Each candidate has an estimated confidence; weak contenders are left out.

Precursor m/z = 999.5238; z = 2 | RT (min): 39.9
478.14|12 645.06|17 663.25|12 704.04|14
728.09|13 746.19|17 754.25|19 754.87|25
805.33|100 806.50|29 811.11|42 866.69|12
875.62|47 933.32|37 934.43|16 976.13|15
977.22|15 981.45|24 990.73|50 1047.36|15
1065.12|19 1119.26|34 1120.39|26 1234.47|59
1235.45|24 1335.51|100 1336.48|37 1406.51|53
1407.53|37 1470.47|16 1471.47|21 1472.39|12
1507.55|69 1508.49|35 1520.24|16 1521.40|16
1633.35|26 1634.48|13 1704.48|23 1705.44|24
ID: TFEITATDDAKPMVLAFK
Conf.: 0.99
Chemical formula: C91H144N20O28S; Calculated monoisotopic mass: 1997.0180 Da; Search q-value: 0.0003; Protein match: Elongation factor G (fusA, B2UMU2); Protein's organism: Akkermansia muciniphila; Precursor neutral mass: 1997.033 Da
Explained peaks:
478.14 → y4
805.33 → y7
933.32 → y8
1119.26 → y10
1234.47 → y11
1335.51 → y12
1406.51 → y13
704.04 → y13 2+
1507.55 → y14
754.25 → y14 2+
811.11 → y15 2+
875.62 → y16 2+
663.25 → b6
1065.12 → b10
1633.35 → b15
1704.48 → b16
645.06 → b6-H2O
746.19 → b7-H2O
976.13 → b9-H2O
1047.36 → b10-H2O
990.73 → prec-H2O 2+
806.50 → y7 M+1
934.43 → y8 M+1
1120.39 → y10 M+1
1235.45 → y11 M+1
1336.48 → y12 M+1
1407.53 → y13 M+1
1508.49 → y14 M+1
1634.48 → b15 M+1
1705.44 → b16 M+1

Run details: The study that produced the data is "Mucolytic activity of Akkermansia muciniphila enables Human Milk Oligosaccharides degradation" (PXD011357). Biological source: Akkermansia muciniphila ATCC BAA-835. Conditions of this sample: strain: Muc T (ATCC BAA-835); material: cells; genotype: wild type; medium: basal medium with 0.5% purified mucin; time: 15 h. The enzyme used for digestion was trypsin. Spectra were recorded on LTQ Orbitrap using CID fragmentation. Expect fragment mass errors of up to 0.5 m/z.